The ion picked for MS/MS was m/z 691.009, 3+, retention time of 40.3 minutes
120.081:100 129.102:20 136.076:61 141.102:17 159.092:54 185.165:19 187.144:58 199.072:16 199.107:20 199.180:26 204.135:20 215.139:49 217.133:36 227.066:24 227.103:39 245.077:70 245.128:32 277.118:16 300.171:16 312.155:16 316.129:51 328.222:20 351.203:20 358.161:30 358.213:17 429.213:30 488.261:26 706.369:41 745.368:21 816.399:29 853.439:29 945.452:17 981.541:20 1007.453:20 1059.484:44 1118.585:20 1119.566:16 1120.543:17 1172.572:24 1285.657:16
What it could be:
#1 EDLIWELLNQ[+0.9840]AQEHFGK - 0.75
#2 EDLIWELLN[+0.9840]QAQEHFGK - 0.20
Measured neutral mass: 2070.005 Da
Identified fragments (best match):
imm F	120.081
y1-H2O	129.102
imm W	159.092
y2	204.135
b2-H2O	227.066
b2	245.077
internal-IW	300.171
internal-WE	316.129
y3	351.203
b3	358.161
internal-IWE	429.213
y4	488.261
y6	745.368
y7	816.399
y8	945.452
y9	1059.484
y10	1172.572
y11	1285.657

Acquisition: The biological material was derived from Homo sapiens. Conditions of this sample: material: cord blood serum; clinical group: HLA-conferred type 1 diabetes risk; time: birth. Cleaved with trypsin. Spectra from Q Exactive HF, fragmentation method HCD.